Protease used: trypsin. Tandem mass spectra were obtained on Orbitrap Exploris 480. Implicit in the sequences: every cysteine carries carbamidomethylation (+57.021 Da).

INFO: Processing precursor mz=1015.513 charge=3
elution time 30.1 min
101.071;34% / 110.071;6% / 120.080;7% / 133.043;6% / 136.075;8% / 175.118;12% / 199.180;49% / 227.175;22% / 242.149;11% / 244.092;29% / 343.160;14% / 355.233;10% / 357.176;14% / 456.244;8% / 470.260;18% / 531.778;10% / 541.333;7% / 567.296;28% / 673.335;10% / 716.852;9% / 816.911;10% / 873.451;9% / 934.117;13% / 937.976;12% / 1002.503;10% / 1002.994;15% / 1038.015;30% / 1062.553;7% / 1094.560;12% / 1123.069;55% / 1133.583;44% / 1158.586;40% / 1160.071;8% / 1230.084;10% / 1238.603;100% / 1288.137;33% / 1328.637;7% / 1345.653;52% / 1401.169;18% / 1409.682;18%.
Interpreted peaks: 101.071 (imm(Q)) | 120.080 (imm(F)) | 133.043 (imm(C(cam))) | 175.118 (y1) | 199.180 (a2) | 227.175 (b2) | 242.149 (internal LQ) | 244.092 (internal QD) | 343.160 (internal QDV) | 355.233 (b3) | 357.176 (internal LQD) | 456.244 (internal LQDV) | 470.260 (b4) | 531.778 (y9++) | 567.296 (y10++) | 673.335 (y12++) | 716.852 (y13++) | 816.911 (y15++) | 873.451 (y16++) | 937.976 (y17++) | 1002.503 (y18++) | 1038.015 (y19++) | 1062.553 (y9) | 1094.560 (y20++) | 1123.069 (y21++) | 1133.583 (y10) | 1158.586 (y22++) | 1230.084 (y23-NH3++) | 1238.603 (y23++) | 1288.137 (y24++) | 1328.637 (y12-NH3) | 1345.653 (y12) | 1401.169 (y26-NH3++) | 1409.682 (y26++)
Sequence: LLQDVCAGLAEELSLSPDAPGGMIEFRR (prob. 0.99)
Mods: only the fixed ones
Theoretical neutral mass: 3043.5107 Da
Backbone bonds with an ion: 17 of 27
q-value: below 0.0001
Precursor neutral mass: 3043.517 Da
Residues whose order the peaks leave open: S14-L15, P17-D18, P20-R27